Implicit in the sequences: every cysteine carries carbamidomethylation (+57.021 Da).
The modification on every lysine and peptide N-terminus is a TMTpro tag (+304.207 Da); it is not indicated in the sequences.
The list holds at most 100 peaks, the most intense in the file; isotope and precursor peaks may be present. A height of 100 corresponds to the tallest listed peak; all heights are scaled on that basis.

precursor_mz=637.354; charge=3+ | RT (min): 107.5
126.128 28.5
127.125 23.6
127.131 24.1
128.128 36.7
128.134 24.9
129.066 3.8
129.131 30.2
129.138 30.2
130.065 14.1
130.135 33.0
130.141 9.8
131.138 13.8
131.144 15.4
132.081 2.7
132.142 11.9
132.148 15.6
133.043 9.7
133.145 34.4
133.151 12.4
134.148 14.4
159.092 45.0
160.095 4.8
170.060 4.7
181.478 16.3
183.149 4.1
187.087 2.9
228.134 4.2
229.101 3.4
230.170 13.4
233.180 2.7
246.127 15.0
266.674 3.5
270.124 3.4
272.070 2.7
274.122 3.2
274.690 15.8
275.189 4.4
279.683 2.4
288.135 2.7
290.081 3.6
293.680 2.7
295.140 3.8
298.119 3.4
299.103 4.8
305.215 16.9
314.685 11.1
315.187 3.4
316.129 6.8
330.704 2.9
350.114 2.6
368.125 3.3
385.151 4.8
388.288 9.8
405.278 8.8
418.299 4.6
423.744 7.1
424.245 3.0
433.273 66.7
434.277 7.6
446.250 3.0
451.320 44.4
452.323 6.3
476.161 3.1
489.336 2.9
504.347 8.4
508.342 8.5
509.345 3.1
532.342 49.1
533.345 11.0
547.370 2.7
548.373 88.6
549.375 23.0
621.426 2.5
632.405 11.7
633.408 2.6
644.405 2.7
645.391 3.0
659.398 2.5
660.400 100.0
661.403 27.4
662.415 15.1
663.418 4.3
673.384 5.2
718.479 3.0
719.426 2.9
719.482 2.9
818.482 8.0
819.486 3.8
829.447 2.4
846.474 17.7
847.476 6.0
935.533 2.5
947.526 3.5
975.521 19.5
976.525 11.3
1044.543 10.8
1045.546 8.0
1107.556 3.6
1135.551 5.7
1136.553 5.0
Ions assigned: 451.32 = y1 +K, 548.37 = y2 +P, 274.69 = y2++, 662.42 = y3 +N, 935.53 = y5 +CI, 433.27 = b1 +Q, 532.34 = b2 +V, 660.40 = b3 +Q, 846.47 = b4 +W, 975.52 = b5 +E, 1135.55 = b6 +C, 644.41 = y3-H2O, 645.39 = y3-NH3, 829.45 = b4-NH3, 405.28 = a1, 504.35 = a2, 632.41 = a3, 818.48 = a4, 947.53 = a5, 1107.56 = a6, 228.13 = internal VQ, 246.13 = internal CI-CO, 272.07 = internal EC-H2O, 274.12 = internal CI, 288.14 = internal WE-CO, 290.08 = internal EC, 298.12 = internal WE-H2O, 316.13 = internal WE, 476.16 = internal WEC, 133.04 = imm(C(cam)), 159.09 = imm(W), 305.22 = tag ion, 126.13 = reporter, 127.13 = reporter, 127.13 = reporter, 128.13 = reporter, 128.13 = reporter, 129.13 = reporter, 129.14 = reporter, 130.14 = reporter, 130.14 = reporter, 131.14 = reporter, 131.14 = reporter, 132.14 = reporter, 132.15 = reporter, 133.15 = reporter, 133.15 = reporter, 134.15 = reporter, 160.10 = imm(W) isotope, 275.19 = y2++ isotope, 434.28 = b1 isotope, 452.32 = y1 isotope, 533.35 = b2 isotope, 549.38 = y2 isotope, 633.41 = a3 isotope, 661.40 = b3 isotope, 663.42 = y3 isotope, 819.49 = a4 isotope, 847.48 = b4 isotope, 976.53 = b5 isotope, 1136.55 = b6 isotope
Suggested sequence: QVQWECINPK (very strong)
Formula: C73[13C]14H138N18[15N]4O23S; Monoisotopic mass: 1909.0377 Da; Explained intensity: 84%; Bonds covered: 9 of 9; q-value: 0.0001; Observed mass: 1909.040 Da; Order not fixed by the main ion series: none

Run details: Species listed for the study: Homo sapiens and Mus musculus. Protein cleavage by trypsin. MS2 spectra: HCD, acquired on Orbitrap Eclipse.